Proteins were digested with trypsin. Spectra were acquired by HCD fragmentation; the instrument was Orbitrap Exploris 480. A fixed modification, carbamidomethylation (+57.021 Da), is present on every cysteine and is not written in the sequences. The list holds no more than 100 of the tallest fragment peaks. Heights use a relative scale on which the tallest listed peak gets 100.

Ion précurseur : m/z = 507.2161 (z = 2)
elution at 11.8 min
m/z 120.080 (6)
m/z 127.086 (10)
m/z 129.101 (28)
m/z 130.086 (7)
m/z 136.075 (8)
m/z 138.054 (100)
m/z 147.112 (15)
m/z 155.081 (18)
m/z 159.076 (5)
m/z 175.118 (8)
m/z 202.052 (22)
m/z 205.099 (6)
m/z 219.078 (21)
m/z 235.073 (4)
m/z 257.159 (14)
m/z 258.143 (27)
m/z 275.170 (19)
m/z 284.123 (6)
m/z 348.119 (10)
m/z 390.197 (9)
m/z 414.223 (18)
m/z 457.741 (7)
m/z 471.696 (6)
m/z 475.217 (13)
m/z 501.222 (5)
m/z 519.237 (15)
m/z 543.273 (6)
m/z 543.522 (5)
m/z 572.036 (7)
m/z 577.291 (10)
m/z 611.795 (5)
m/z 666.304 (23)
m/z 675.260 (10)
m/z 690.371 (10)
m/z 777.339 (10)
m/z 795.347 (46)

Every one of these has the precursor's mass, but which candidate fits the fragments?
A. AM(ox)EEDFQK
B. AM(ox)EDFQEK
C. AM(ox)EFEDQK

Answer: C

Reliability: 99%
Fragment annotation:
imm(F)	120.080
y1-H2O+	129.101
y1-NH3+	130.086
y1+	147.112
b2-CH4SO+	155.081
b2+	219.078
y2-H2O+	257.159
y2-NH3+	258.143
y2+	275.170
b3-CH4SO+	284.123
b3+	348.119
y3+	390.197
y7++	471.696
precursor-CH4SO++	475.217
y4-H2O+	501.222
y4+	519.237
y5+	666.304
b6-CH4SO+	675.260
y6-H2O+	777.339
y6+	795.347